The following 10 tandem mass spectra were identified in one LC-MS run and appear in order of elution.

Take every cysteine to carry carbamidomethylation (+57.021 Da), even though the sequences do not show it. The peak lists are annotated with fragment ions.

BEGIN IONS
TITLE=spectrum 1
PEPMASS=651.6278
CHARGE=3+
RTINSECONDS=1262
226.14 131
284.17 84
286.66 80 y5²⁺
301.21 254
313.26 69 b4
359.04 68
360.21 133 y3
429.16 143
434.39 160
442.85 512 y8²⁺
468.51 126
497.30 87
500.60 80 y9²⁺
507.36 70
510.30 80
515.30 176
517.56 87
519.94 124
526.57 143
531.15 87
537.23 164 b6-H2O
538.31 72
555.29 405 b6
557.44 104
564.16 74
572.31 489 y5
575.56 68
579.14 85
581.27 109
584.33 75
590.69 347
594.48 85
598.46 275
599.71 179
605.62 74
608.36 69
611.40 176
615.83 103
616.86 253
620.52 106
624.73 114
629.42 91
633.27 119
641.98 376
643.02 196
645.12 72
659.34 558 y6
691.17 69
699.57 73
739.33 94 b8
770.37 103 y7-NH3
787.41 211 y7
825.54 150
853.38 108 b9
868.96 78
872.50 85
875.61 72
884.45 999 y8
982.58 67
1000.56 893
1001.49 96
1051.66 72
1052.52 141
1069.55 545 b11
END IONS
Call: SPAGNQPSNTDPQSPDANR
Conf.: 99%
Also possible: none
Modifications: none
Share of listed intensity explained: 40%
Neutral mass: 1951.862 Da

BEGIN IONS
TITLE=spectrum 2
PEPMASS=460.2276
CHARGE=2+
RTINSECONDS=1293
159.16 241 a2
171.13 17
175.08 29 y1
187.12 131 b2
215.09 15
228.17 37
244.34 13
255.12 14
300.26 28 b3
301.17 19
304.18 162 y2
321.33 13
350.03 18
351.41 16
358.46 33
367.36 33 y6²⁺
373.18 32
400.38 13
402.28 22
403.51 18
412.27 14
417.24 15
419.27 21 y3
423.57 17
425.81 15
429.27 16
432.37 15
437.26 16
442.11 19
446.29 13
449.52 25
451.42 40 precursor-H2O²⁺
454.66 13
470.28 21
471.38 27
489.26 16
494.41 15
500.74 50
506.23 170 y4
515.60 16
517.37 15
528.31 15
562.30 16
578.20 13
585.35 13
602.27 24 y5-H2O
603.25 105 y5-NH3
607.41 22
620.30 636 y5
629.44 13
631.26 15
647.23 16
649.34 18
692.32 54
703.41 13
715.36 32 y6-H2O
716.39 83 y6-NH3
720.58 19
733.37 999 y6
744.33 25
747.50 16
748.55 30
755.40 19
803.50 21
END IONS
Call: SVINSDER
Conf.: 99%
Also possible: none
Modifications: none
Share of listed intensity explained: 74%
Neutral mass: 918.441 Da

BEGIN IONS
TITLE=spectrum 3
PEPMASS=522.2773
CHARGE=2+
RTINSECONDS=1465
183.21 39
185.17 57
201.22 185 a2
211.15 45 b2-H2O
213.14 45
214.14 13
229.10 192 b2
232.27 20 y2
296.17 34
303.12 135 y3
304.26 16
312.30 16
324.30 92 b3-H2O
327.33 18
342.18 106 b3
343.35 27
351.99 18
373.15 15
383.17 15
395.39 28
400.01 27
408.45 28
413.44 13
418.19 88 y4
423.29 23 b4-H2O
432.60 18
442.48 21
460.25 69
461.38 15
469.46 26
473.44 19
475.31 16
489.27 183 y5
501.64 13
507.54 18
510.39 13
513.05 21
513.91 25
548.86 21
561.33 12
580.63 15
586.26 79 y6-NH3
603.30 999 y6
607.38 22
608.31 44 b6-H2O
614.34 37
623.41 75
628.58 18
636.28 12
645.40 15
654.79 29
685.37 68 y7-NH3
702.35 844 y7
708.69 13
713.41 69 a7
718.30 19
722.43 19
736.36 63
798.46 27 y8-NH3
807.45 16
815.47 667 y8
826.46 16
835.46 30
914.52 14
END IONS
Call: EVIVNADAGR
Conf.: 99%
Also possible: none
Modifications: none
Share of listed intensity explained: 77%
Neutral mass: 1042.540 Da

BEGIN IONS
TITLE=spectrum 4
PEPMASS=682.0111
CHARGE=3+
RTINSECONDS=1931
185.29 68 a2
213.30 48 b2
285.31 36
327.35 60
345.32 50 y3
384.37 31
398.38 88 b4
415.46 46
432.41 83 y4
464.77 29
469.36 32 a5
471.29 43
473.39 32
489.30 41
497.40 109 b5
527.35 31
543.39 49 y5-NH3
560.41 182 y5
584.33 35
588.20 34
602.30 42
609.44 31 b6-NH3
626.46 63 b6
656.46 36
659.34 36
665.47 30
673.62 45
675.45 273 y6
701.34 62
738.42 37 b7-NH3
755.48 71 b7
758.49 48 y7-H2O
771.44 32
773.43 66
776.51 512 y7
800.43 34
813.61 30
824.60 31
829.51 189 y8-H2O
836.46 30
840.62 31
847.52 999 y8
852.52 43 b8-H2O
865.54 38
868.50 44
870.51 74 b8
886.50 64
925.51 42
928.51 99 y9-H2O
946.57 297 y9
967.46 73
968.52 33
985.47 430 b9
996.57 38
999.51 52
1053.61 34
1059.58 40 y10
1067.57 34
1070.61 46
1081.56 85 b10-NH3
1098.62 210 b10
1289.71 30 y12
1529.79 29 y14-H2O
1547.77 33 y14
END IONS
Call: VLNAVEEDDLVATDQSGIR
Conf.: 99%
Also possible: none
Modifications: none
Share of listed intensity explained: 75%
Neutral mass: 2043.011 Da

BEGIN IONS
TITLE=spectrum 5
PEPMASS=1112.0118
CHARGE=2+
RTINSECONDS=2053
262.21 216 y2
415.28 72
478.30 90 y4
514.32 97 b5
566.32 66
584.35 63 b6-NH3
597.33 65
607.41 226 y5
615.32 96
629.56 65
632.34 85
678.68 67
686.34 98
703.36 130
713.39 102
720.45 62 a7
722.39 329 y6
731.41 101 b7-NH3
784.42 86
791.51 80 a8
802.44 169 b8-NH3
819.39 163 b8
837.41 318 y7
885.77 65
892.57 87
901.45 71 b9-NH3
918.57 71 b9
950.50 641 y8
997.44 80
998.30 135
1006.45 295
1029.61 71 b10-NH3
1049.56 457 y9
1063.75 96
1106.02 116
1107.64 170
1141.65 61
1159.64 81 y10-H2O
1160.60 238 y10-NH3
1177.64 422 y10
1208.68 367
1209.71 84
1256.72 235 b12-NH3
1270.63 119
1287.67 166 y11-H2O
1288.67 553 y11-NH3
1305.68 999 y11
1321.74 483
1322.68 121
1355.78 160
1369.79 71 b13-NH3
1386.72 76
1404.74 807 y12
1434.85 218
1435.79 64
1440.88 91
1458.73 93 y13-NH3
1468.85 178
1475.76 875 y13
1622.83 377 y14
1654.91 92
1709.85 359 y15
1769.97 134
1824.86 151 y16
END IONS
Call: VANNDSFAVQQVLDDETDSR
Conf.: 99%
Also possible: none
Modifications: none
Share of listed intensity explained: 67%
Neutral mass: 2222.009 Da

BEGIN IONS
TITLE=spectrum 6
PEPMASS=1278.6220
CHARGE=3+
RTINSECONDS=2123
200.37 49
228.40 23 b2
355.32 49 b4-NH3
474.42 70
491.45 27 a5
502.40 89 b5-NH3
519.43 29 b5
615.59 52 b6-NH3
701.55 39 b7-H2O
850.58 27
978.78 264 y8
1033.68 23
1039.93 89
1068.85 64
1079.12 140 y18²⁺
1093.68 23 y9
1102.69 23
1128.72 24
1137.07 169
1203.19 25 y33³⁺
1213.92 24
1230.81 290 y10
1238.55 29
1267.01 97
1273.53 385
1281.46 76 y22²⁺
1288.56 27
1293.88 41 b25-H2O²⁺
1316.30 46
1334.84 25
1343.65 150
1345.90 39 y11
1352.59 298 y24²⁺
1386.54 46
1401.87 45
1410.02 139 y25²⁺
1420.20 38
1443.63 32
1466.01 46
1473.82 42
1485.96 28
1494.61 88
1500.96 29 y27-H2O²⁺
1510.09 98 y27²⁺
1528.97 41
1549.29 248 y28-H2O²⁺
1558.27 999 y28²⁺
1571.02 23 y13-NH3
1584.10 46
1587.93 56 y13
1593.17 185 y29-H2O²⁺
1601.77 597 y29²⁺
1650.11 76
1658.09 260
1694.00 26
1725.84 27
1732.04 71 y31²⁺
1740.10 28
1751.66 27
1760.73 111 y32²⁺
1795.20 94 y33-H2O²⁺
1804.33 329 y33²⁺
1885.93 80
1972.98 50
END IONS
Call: QVSGFLSPSIDAASSDDSVRQVLEDHDYRIDVNAK
Conf.: 99%
Also possible: none
Modifications: none
Share of listed intensity explained: 66%
Neutral mass: 3832.844 Da

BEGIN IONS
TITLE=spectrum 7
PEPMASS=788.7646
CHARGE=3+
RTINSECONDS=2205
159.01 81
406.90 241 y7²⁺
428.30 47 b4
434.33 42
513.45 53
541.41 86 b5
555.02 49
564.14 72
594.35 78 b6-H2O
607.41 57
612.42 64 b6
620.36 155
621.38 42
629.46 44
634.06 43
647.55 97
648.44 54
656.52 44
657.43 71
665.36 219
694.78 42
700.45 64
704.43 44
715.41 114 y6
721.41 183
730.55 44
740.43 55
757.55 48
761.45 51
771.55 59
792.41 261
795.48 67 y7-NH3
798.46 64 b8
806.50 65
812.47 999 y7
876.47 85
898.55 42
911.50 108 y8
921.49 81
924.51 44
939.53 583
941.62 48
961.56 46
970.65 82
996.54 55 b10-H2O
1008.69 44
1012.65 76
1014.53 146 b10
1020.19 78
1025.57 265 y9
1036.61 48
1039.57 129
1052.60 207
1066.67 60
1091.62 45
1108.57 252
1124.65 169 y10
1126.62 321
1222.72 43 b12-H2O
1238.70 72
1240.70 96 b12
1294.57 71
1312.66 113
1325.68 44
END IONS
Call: VSQLLAGETDLIVNVPPQEVSR
Conf.: 90%
Also possible: none
Modifications: none
Share of listed intensity explained: 36%
Neutral mass: 2363.272 Da

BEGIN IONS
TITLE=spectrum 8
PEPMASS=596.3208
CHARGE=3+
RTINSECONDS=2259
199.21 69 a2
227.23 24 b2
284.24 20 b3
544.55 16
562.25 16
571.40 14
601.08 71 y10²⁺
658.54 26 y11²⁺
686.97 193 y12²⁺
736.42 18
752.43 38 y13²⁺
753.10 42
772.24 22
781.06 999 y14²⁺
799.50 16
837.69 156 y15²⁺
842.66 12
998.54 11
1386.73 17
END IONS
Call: LLGMGDLSQLAERVER
Conf.: 90%
Also possible: none
Modifications: none
Share of listed intensity explained: 90%
Neutral mass: 1785.941 Da

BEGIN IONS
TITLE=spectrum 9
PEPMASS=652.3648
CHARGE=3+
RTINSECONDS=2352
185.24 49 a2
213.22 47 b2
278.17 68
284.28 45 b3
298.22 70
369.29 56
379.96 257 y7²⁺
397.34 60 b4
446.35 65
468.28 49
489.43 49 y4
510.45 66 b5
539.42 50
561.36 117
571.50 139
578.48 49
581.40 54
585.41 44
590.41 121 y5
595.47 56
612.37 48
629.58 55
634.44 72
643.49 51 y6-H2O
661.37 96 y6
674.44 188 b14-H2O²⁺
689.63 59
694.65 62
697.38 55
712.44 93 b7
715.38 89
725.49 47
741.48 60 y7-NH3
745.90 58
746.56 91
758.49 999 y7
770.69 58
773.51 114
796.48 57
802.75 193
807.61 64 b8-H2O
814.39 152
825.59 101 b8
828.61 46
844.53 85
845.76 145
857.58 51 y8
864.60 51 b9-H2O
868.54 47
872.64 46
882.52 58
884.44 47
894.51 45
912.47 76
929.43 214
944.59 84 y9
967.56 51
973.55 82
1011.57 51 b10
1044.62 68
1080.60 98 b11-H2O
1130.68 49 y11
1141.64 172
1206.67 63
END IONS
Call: VIALLSDLGESVPATSINR
Conf.: 99%
Also possible: none
Modifications: none
Share of listed intensity explained: 45%
Neutral mass: 1954.073 Da

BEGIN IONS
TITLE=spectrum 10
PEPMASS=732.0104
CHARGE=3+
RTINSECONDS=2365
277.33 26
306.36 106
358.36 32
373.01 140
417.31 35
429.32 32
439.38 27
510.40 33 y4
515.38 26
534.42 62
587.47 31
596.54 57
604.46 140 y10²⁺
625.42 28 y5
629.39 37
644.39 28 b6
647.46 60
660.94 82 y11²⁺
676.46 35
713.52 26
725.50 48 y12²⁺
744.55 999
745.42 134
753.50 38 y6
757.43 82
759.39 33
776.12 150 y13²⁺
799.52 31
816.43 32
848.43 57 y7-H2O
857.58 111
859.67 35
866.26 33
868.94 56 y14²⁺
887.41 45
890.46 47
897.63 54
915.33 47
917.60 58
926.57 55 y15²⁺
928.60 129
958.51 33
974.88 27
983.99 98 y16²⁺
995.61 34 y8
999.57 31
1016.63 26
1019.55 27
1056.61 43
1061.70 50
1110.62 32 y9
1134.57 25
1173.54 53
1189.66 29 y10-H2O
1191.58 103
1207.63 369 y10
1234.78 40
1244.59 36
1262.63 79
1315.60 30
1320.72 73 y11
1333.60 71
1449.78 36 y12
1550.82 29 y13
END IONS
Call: AGVDDWTELPDEIKDTFDK
Conf.: 99%
Also possible: none
Modifications: none
Share of listed intensity explained: 30%
Neutral mass: 2193.009 Da

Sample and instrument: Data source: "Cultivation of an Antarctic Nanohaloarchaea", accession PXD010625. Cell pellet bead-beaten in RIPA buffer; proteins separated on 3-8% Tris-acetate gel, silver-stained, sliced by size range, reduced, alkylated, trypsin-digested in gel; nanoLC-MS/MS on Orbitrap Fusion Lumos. Conditions of this sample: run type: fraction series; organism: Candidatus Nanohaloarchaeum antarcticus with Halorubrum lacusprofundi (enrichment co-culture); material: cells (whole cell protein extract); extract: SDS-PAGE gel slice, in-gel trypsin digest; fraction: gel slice 52-95 kDa. Digest: trypsin. Instrument used: Orbitrap Fusion Lumos. Fragment masses are of low resolution, good to about 0.5 m/z.